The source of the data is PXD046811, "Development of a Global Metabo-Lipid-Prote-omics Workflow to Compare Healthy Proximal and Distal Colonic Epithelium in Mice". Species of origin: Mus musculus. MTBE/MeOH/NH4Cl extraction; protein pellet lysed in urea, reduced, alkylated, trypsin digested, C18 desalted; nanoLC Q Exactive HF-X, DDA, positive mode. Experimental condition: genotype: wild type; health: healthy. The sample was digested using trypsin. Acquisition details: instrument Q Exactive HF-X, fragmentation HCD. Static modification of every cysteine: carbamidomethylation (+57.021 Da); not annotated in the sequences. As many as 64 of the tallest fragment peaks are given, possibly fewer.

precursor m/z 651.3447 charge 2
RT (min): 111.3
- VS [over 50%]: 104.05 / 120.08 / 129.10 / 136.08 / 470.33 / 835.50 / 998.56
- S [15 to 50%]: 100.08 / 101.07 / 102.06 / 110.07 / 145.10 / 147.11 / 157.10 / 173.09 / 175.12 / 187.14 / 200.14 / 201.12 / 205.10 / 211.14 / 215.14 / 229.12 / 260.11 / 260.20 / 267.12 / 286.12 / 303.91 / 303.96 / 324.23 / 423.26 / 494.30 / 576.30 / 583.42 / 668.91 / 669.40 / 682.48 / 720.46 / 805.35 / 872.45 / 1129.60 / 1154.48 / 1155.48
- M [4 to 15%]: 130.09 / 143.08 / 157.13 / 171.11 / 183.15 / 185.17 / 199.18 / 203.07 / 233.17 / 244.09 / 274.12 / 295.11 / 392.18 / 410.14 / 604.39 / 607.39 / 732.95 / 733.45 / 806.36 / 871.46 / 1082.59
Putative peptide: ATMYDLLAYIK
ID confidence: very high
Modifications: none | Chemical formula: C61H96N12O17S | Calculated monoisotopic mass: 1300.6737 Da | Error: +0.9 ppm | Share of listed intensity explained: 41% | Backbone bonds with an ion: 9 of 10 | Observed mass: 1300.675 Da
Peak identities:
- 147.11: y1
- 260.20: y2
- 423.26: y3
- 494.30: y4
- 607.39: y5
- 720.46: y6
- 835.50: y7
- 998.56: y8
- 1129.60: y9
- 173.09: b2
- 129.10: y1-H2O
- 130.09: y1-NH3
- 286.12: b3-H2O
- 145.10: a2
- 410.14: MYD internal
- 104.05: M immonium
- 136.08: Y immonium